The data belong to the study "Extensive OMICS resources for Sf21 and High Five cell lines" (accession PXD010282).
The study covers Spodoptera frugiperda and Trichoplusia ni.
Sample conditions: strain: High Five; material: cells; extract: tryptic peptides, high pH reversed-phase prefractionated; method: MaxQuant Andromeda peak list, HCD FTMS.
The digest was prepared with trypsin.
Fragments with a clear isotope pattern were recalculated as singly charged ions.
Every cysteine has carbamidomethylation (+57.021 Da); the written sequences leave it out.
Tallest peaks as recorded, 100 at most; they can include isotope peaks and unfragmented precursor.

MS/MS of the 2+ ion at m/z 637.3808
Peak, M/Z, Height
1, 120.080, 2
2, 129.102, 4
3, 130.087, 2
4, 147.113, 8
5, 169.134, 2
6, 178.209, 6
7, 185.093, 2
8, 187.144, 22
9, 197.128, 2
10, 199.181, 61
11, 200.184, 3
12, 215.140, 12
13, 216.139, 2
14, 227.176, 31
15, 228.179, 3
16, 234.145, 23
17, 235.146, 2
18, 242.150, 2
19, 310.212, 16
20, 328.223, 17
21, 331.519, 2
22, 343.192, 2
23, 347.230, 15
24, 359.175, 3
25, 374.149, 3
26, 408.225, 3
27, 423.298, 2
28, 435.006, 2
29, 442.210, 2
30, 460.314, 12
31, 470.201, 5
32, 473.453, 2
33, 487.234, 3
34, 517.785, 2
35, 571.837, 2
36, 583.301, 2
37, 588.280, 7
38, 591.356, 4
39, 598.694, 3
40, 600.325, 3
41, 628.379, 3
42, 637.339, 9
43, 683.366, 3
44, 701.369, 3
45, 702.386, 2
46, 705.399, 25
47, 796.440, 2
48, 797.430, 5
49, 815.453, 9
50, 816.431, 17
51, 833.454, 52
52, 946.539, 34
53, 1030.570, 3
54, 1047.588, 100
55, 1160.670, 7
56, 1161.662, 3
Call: LLTLQNMLLSK, 99%
Modified residues: none | Calculated monoisotopic mass: 1272.7475 Da | Explained intensity: 89% | Bonds covered: 10 of 10 | Protein: Protein AATF (LOC113506159, A0A7E5WWA5) | Species: Trichoplusia ni | Residues whose order the peaks leave open: none
Labelled peaks:
- 129.102: y1-H2O
- 130.087: y1-NH3
- 147.113: y1
- 187.144: internal LT-CO
- 197.128: internal LT-H2O
- 199.181: a2
- 200.184: a2 13C
- 215.140: internal LT
- 227.176: b2
- 228.179: b2 13C
- 234.145: y2
- 235.146: y2 13C
- 242.150: internal LQ
- 310.212: b3-H2O
- 328.223: b3
- 347.230: y3
- 359.175: internal NML
- 374.149: internal QNM
- 408.225: y7-H2O++
- 423.298: b4-H2O
- 460.314: y4
- 487.234: internal LQNM
- 571.837: y10-H2O++
- 591.356: y5
- 628.379: precursor-H2O++
- 705.399: y6
- 796.440: b7-H2O
- 797.430: b7-NH3
- 815.453: y7-H2O
- 816.431: y7-NH3
- 833.454: y7
- 946.539: y8
- 1030.570: y9-NH3
- 1047.588: y9
- 1160.670: y10